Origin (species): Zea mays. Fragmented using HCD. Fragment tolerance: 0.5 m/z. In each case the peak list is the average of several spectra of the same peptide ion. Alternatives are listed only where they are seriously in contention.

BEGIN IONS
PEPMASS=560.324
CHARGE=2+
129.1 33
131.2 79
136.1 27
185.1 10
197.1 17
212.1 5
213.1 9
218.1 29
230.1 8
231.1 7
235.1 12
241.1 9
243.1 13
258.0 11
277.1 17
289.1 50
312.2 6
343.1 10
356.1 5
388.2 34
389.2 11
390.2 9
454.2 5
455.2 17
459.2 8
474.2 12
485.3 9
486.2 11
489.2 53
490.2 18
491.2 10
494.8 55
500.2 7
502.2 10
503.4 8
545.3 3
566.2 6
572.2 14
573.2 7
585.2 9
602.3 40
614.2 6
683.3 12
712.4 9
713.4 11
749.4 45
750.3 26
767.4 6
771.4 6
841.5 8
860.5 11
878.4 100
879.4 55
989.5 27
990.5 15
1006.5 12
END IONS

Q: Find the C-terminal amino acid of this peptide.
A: Lysine (K).

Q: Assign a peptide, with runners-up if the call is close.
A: {"LQEFLTVAAK": "firm, 99%"}

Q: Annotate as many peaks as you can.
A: y1-H2O = 129.1, y2 = 218.1, y3 = 289.1, a3 = 343.1, y4 = 388.2, y4 13C = 389.2, y5 = 489.2, y9-H2O++ = 494.8, b4-H2O = 500.2, y6 = 602.3, b5-NH3 = 614.2, y7 = 749.4, y7 13C = 750.3, y8 = 878.4, y8 13C = 879.4, y9-NH3 = 989.5, y9-NH3 13C = 990.5, y9 = 1006.5

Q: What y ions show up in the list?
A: y2, y3, y4, y5, y6, y7, y8 and y9.